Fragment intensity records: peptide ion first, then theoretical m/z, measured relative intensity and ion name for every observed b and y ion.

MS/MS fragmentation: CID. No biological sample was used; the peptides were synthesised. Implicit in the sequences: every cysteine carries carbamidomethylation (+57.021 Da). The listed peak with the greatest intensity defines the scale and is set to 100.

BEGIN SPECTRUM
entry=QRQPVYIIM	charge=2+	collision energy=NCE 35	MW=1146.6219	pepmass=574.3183
           m/z (Th)  relative abundance          assignment
===========================================================
            499.793                 100               b8 2+
            443.251                  59               b7 2+
            885.494                  36                  b7
            263.142                  14                  y2
            772.410                  10                  b6
            609.347                   9                  b5
            539.290                   6                  y4
            510.278                   6                  b4
            510.289                   6               y8 2+
            998.578                   4                  b8
            376.226                   3                  y3
            386.709                   3               b6 2+
            413.226                   3                  b3
            735.411                   2                  y6
            285.167                   1                  b2
            638.358                   1                  y5
            863.470                   1                  y7
            305.177                   1               b5 2+
           1019.571                   1                  y8
END SPECTRUM

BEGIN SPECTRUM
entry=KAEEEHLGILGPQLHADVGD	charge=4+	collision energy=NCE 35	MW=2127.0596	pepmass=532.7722
           m/z (Th)  relative abundance          assignment
===========================================================
            665.681                 100              b19 3+
            514.607                  11              y15 3+
            637.841                   9              b12 2+
            560.803                   5              b10 2+
            561.283                   5              y11 2+
            191.066                   4                  y2
            504.261                   4               b9 2+
            504.741                   4              y10 2+
            919.973                   3              b17 2+
            476.199                   2                  y5
            476.230                   2               y9 2+
            290.135                   2                  y3
            575.309                   2              b16 3+
            701.870                   2              b13 2+
            551.630                   1              b15 3+
            458.225                   1                  b4
            726.342                   1                  y7
            771.407                   1              y15 2+
            724.326                   1                  b6
            468.249                   1              b13 3+
            419.209                   1               b7 2+
            702.878                   1              y14 2+
            758.412                   1              b14 2+
            646.336                   1              y13 2+
            447.719                   1               b8 2+
            425.563                   1              b12 3+
            362.667                   1               b6 2+
            363.674                   1               y7 2+
            427.704                   1               y8 2+
            405.162                   1                  y4
            643.650                   1              y18 3+
            393.212                   1              b11 3+
            587.267                   1                  b5
            557.621                   1              y16 3+
            854.400                   1                  y8
            600.636                   1              y17 3+
            329.182                   1                  b3
            894.432                   1                  b8
            826.941                   1              b15 2+
            837.410                   1                  b7
           1007.516                   1                  b9
            374.205                   1              b10 3+
            862.460                   1              b16 2+
            229.616                   1               b4 2+
            951.453                   1                  y9
           1008.474                   1                 y10
            336.510                   1               b9 3+
           1177.621                   1                 b11
            294.137                   1               b5 2+
            242.114                   1               b6 3+
            200.139                   1                  b2
           1120.600                   1                 b10
            900.450                   1              y17 2+
            307.132                   1               y6 2+
            969.508                   1              b18 2+
           1121.559                   1                 y11
           1000.490                   1              y19 2+
           1274.674                   1                 b12
END SPECTRUM

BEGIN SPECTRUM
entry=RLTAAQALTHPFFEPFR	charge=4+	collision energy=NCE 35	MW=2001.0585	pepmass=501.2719
           m/z (Th)  relative abundance          assignment
===========================================================
            681.354                 100              y11 2+
            645.835                  65              y10 2+
            589.293                  52               y9 2+
            513.314                  31                  b5
            356.709                  28               b7 2+
            321.190                  24               b6 2+
            454.572                  23              y11 3+
            413.251                  22               b8 2+
            442.277                  21                  b4
            641.373                  15                  b6
            745.383                  15              y12 2+
            419.240                  15                  y3
            257.161                  12               b5 2+
            485.602                   9              b13 3+
            712.410                   8                  b7
            322.187                   8                  y2
            695.351                   7                  y5
            463.775                   7               b9 2+
            348.179                   6               y5 2+
            538.769                   6               y8 2+
            528.616                   6              b14 3+
            430.893                   5              y10 3+
            654.365                   5              b12 2+
            520.937                   5              y13 3+
            371.240                   5                  b3
            470.240                   4               y7 2+
            792.420                   4              b14 2+
            355.205                   4              b10 3+
            727.899                   4              b13 2+
            210.124                   3               y3 2+
            175.119                   3                  y1
            436.579                   3              b12 3+
            387.556                   3              b11 3+
            532.304                   2              b10 2+
            548.283                   2                  y4
            580.830                   2              b11 2+
            270.192                   2                  b2
            615.993                   2              y16 3+
            274.645                   1               y4 2+
            609.990                   1              b16 3+
            359.515                   1               y8 3+
            560.967                   1              b15 3+
            393.198                   1               y9 3+
            578.298                   1              y15 3+
            939.472                   1                  y7
            221.642                   1               b4 2+
            186.124                   1               b3 2+
            825.494                   1                  b8
            497.258                   1              y12 3+
            914.481                   1              b16 2+
            421.713                   1               y6 2+
            923.486                   1              y16 2+
END SPECTRUM

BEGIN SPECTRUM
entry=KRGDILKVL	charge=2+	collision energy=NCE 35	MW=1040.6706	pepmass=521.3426
           m/z (Th)  relative abundance          assignment
===========================================================
            455.795                 100               b8 2+
            406.261                  35               b7 2+
            472.349                  15                  y4
            683.420                  12                  b6
            811.515                  11                  b7
            457.252                   7                  b4
            457.295                   7               y8 2+
            231.170                   4                  y2
            359.265                   3                  y3
            585.433                   2                  y5
            570.336                   2                  b5
            342.214                   1               b6 2+
            342.225                   1                  b3
            700.460                   1                  y6
            285.203                   1                  b2
            910.583                   1                  b8
            757.482                   1                  y7
            913.583                   1                  y8
            350.734                   1               y6 2+
            229.130                   1               b4 2+
            293.220                   1               y5 2+
            379.245                   1               y7 2+
END SPECTRUM